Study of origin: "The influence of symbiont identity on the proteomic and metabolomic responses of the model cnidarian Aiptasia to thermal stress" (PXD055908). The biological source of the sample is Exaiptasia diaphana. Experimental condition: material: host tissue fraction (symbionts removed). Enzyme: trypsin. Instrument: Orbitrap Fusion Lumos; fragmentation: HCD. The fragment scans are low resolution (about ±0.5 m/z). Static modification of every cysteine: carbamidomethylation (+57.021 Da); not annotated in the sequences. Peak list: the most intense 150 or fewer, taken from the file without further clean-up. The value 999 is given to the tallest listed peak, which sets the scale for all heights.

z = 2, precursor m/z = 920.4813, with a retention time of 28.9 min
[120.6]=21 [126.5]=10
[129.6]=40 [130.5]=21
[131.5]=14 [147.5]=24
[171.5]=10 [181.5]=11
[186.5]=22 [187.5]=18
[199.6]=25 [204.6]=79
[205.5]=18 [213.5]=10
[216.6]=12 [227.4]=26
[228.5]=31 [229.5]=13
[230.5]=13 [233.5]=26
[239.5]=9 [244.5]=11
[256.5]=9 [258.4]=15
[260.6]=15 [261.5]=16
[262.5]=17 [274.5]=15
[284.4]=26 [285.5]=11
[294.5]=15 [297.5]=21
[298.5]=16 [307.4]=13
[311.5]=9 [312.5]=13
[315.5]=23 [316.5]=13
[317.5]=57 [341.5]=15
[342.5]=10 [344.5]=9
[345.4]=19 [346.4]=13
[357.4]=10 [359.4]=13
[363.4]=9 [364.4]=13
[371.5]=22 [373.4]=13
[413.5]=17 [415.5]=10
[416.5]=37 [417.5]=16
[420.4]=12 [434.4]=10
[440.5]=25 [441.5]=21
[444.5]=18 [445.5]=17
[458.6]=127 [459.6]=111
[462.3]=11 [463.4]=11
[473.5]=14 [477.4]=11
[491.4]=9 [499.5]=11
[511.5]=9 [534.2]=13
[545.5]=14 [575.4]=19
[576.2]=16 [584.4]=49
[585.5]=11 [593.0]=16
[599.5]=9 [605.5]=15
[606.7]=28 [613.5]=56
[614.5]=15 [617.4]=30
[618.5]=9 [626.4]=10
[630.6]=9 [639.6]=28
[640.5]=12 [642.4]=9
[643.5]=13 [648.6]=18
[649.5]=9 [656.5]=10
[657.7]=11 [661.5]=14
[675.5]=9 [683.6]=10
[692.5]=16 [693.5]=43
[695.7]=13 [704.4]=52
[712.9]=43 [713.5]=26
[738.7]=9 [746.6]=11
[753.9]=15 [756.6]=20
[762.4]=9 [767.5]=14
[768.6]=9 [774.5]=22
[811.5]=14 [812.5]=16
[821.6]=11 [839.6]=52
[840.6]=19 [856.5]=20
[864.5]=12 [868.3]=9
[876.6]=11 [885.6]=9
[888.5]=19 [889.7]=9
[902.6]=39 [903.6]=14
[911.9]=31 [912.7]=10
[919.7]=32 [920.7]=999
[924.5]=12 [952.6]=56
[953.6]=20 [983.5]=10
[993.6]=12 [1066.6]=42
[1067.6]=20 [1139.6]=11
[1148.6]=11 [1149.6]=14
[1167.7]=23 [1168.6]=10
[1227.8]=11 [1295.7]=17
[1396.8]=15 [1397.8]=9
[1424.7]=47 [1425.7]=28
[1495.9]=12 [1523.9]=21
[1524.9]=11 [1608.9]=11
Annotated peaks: y2 204.6; y3 317.5; y4 416.5; y5 545.5; y7 774.5; y8 888.5; y11 1227.8; b2 256.5; b3 371.5; b4 499.5; b5 613.5; b7 839.6; b8 952.6; b9 1066.6; b10 1167.7; b10(2+) 584.4; b11 1295.7; b12 1424.7; b12(2+) 712.9; b13 1523.9; y6-17 656.5; y7-18 756.6; b2-17 239.5; b6-18 692.5; b6-17 693.5; b7-18 821.6; a7 811.5; precursor-18(2+) 911.9; b5 iso1 614.5; b7 iso1 840.6; y8 iso1 889.7; b8 iso1 953.6; b9 iso1 1067.6; b10 iso1 1168.6; b12 iso1 1425.7; b13 iso1 1524.9
Ranking:
- VRDQNPELNTQEVIGK, probability 0.99
Molecular formula: C77H130N24O28 | Intensity explained: 25% | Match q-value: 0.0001 | Protein's organism: Exaiptasia diaphana